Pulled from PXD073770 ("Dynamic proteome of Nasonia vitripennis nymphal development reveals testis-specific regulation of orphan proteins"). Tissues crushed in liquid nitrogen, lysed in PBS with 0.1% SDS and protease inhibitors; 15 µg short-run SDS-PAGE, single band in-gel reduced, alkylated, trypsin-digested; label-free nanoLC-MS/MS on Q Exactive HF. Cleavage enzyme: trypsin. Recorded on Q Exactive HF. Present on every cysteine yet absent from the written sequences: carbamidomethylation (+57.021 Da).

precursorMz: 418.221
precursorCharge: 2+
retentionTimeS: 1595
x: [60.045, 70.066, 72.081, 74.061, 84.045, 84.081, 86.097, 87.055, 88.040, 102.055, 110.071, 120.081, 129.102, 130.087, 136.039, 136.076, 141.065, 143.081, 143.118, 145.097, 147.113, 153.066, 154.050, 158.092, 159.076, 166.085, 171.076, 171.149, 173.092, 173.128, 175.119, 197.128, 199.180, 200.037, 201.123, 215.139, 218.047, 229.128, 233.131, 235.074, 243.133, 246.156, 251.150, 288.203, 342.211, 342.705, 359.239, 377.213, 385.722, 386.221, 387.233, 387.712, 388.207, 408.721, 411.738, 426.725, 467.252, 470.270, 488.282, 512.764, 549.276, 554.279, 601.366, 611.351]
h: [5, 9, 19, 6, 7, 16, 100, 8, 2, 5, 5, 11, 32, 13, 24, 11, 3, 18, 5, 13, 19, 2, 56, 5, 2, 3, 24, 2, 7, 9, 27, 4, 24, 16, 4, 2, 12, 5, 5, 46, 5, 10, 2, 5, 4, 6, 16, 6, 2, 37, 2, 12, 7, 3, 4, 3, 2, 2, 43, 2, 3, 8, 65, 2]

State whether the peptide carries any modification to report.
Yes, it has oxidation on M2.

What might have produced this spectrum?
SM(ox)IEIAR
Confidence: 0.99
Alternatives: none close

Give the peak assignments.
imm L/I	86.097
y5	601.366
b2	235.074
y4	488.282
prec-CH4SO^2+	386.221
y1	175.119
b2-CH4SO	171.076
y3	359.239
y2	246.156
imm E-H2O	84.045
imm E	102.055
a1	60.045
y2-NH3	229.128
y1-NH3	158.092
y3-NH3	342.211
y4-H2O	470.270

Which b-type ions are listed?
b2.

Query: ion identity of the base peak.
Identity of m/z 86.097: imm L/I - the immonium ion of leucine or isoleucine.

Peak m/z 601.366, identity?
mz=601.366; ion=y5; description=the last 5 residues (IEIAR), charge 1+

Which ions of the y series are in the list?
y1, y2, y3, y4 and y5.